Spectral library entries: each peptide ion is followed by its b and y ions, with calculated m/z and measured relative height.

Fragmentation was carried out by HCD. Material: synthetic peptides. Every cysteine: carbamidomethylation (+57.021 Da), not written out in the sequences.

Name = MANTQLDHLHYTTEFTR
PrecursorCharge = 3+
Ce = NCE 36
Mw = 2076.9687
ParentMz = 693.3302
(175.119) 33 <y1>
(203.085) 29 <b2>
(317.128) 11 <b3>
(418.175) 14 <b4>
(423.235) 20 <y3>
(527.751) 27 <y8++>
(652.823) 28 <y10++>
(653.325) 34 <y5>
(710.336) 15 <y11++>
(754.373) 71 <y6>
(766.878) 13 <y12++>
(830.908) 17 <y13++>
(881.431) 26 <y14++>
(917.436) 82 <y7>
(938.453) 20 <y15++>
(1054.495) 100 <y8>
(1167.579) 40 <y9>
(1419.665) 13 <y11>

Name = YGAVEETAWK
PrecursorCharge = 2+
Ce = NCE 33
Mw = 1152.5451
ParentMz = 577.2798
(147.113) 10 <y1>
(221.092) 100 <b2>
(292.129) 64 <b3>
(333.192) 27 <y2>
(391.198) 4 <b4>
(404.229) 12 <y3>
(431.719) 3 <y7++>
(505.277) 16 <y4>
(634.320) 18 <y5>
(763.362) 54 <y6>
(862.430) 31 <y7>
(933.468) 21 <y8>
(990.489) 41 <y9>

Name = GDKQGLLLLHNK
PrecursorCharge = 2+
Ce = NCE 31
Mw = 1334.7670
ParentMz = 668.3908
(147.113) 18 <y1>
(173.056) 3 <b2>
(261.156) 60 <y2>
(301.151) 19 <b3>
(398.215) 74 <y3>
(429.209) 48 <b4>
(486.231) 10 <b5>
(511.299) 44 <y4>
(518.319) 7 <y9++>
(538.317) 5 <b10++>
(582.367) 53 <y10++>
(595.338) 17 <b11++>
(599.315) 15 <b6>
(624.383) 40 <y5>
(712.399) 13 <b7>
(737.467) 41 <y6>
(825.483) 12 <b8>
(850.551) 13 <y7>
(907.572) 100 <y8>
(938.567) 17 <b9>
(1035.631) 28 <y9>
(1075.626) 17 <b10>
(1189.669) 3 <b11>

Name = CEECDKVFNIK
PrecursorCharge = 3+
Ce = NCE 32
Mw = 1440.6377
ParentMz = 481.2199
(147.113) 100 <y1>
(260.197) 43 <y2>
(261.158) 7 <y4++>
(290.081) 43 <b2>
(374.240) 28 <y3>
(374.739) 4 <y6++>
(419.123) 22 <b3>
(432.253) 11 <y7++>
(512.268) 43 <y8++>
(521.308) 84 <y4>
(576.790) 41 <y9++>
(579.154) 5 <b4>
(591.731) 5 <b9++>
(620.377) 37 <y5>
(641.311) 41 <y10++>
(694.181) 15 <b5>
(748.472) 5 <y6>
(921.344) 6 <b7>
(1182.455) 5 <b9>

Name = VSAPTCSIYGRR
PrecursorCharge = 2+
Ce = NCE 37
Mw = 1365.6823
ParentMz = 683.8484
(175.119) 59 <y1>
(187.108) 24 <b2>
(258.145) 4 <b3>
(376.214) 2 <y6++>
(388.242) 6 <y3>
(456.229) 7 <y7++>
(506.753) 9 <y8++>
(551.305) 9 <y4>
(555.280) 100 <y9++>
(590.798) 42 <y10++>
(634.314) 40 <y11++>
(664.389) 5 <y5>
(751.421) 8 <y6>
(911.452) 7 <y7>
(1012.499) 7 <y8>
(1109.552) 17 <y9>
(1180.589) 3 <y10>
(1192.578) 9 <b11>
(1267.621) 2 <y11>

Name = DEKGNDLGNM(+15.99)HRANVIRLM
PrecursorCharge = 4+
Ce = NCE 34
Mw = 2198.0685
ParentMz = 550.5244
(150.058) 18 <y1>
(245.077) 12 <b2>
(263.142) 2 <y2>
(272.622) 2 <b5++>
(330.135) 14 <b6++>
(370.550) 2 <y9+++>
(373.172) 3 <b3>
(415.188) 13 <b8++>
(419.243) 3 <y3>
(419.562) 4 <y10+++>
(430.193) 3 <b4>
(457.576) 6 <y11+++>
(476.583) 20 <y12+++>
(486.792) 15 <y8++>
(514.278) 26 <y13+++>
(532.328) 9 <y4>
(544.236) 13 <b5>
(552.620) 6 <y14+++>
(555.322) 39 <y9++>
(590.635) 3 <y15+++>
(594.285) 4 <b16+++>
(609.642) 21 <y16+++>
(628.839) 22 <y10++>
(652.340) 29 <y17+++>
(659.263) 79 <b6>
(685.861) 26 <y11++>
(695.354) 3 <y18+++>
(714.372) 100 <y12++>
(745.439) 4 <y6>
(770.914) 9 <y13++>
(816.476) 5 <y7>
(828.427) 5 <y14++>
(829.369) 3 <b8>
(913.959) 3 <y16++>

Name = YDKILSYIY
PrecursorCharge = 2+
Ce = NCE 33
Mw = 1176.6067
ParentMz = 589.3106
(182.081) 100 <y1>
(279.098) 6 <b2>
(295.165) 41 <y2>
(407.193) 13 <b3>
(442.232) 3 <b7++>
(520.277) 28 <b4>
(633.361) 25 <b5>
(720.393) 30 <b6>
(883.456) 76 <b7>
(899.524) 6 <y7>
(996.540) 11 <b8>
(1014.551) 3 <y8>

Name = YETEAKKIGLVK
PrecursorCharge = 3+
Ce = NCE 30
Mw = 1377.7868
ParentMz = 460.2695
(147.113) 35 <y1>
(246.181) 17 <y2>
(293.113) 26 <b2>
(329.237) 3 <y6++>
(359.265) 5 <y3>
(393.284) 3 <y7++>
(394.161) 3 <b3>
(416.287) 15 <y4>
(428.803) 20 <y8++>
(493.324) 9 <y9++>
(529.371) 12 <y5>
(543.848) 100 <y10++>
(608.369) 63 <y11++>
(657.466) 14 <y6>
(785.561) 6 <y7>
(856.598) 9 <y8>
(985.640) 2 <y9>

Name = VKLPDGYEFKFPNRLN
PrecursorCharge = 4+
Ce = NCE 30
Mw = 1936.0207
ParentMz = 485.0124
(133.061) 14 <y1>
(228.171) 10 <b2>
(277.171) 6 <b5++>
(307.174) 9 <y5++>
(341.255) 7 <b3>
(380.709) 2 <y6++>
(387.213) 3 <b7++>
(402.246) 2 <y3>
(443.231) 4 <y10+++>
(444.756) 14 <y7++>
(451.735) 2 <b8++>
(516.289) 9 <y4>
(518.290) 26 <y8++>
(532.932) 10 <y13+++>
(553.334) 2 <b5>
(564.635) 7 <b14+++>
(570.626) 4 <y14+++>
(582.812) 35 <y9++>
(610.356) 11 <b6>
(613.342) 100 <y5>
(664.343) 7 <y10++>
(692.854) 12 <y11++>
(750.367) 7 <y12++>
(760.410) 43 <y6>
(768.398) 4 <b13++>
(773.419) 3 <b7>
(798.894) 23 <y13++>
(855.436) 3 <y14++>
(888.505) 7 <y7>
(1035.573) 2 <y8>

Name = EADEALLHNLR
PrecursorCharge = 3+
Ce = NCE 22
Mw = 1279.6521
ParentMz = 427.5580
(175.119) 2 <y1>
(201.087) 4 <b2>
(270.156) 13 <y4++>
(288.203) 1 <y2>
(316.114) 10 <b3>
(326.698) 29 <y5++>
(383.240) 44 <y6++>
(402.246) 8 <y3>
(418.759) 100 <y7++>
(483.280) 38 <y8++>
(539.305) 20 <y4>
(540.793) 93 <y9++>
(576.312) 9 <y10++>
(652.389) 11 <y5>
(765.473) 2 <y6>
(836.510) 1 <y7>